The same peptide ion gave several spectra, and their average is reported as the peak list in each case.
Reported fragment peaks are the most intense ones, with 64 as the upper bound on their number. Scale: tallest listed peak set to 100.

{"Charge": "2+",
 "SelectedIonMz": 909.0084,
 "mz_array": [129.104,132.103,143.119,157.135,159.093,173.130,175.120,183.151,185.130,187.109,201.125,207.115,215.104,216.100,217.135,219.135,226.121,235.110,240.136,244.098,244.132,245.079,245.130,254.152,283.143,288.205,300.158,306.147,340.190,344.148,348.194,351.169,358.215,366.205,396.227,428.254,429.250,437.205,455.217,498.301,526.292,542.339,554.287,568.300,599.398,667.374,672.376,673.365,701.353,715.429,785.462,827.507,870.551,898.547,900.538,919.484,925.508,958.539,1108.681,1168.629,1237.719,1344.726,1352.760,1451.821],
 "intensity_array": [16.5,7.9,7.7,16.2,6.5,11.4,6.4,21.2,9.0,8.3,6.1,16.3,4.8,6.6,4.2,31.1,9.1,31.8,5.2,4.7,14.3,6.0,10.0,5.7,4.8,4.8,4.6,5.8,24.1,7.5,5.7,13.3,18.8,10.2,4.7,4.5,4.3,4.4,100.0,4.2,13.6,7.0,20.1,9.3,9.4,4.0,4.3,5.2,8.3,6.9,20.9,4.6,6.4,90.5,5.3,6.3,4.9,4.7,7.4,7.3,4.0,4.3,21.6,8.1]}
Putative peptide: AIDKPFLLPIEDVFSI (99%)
Calculated monoisotopic mass: 1816.0022 Da
Backbone bonds with an ion: 13 of 15
Assignments:
- 455.217: PIED internal
- 898.547: b8+
- 219.135: y2+
- 340.190: PIE internal
- 1352.760: b12+
- 785.462: b7+
- 554.287: PIEDV internal
- 358.215: PFL internal
- 157.135: a2+
- 366.205: y3+
- 185.130: b2+
- 701.353: PIEDVF internal
- 1451.821: b13+
- 132.103: y1+
- 344.148: EDV internal
- 1108.681: b10+
- 870.551: a8+
- 919.484: y8+
- 201.125: y2-H2O+
- 348.194: y3-H2O+
- 300.158: b3+
- 428.254: b4+
- 672.376: b6+
- 498.301: b9++
- 1237.719: b11+

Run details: In terms of species, the sample is from Escherichia coli. Fragmentation = HCD.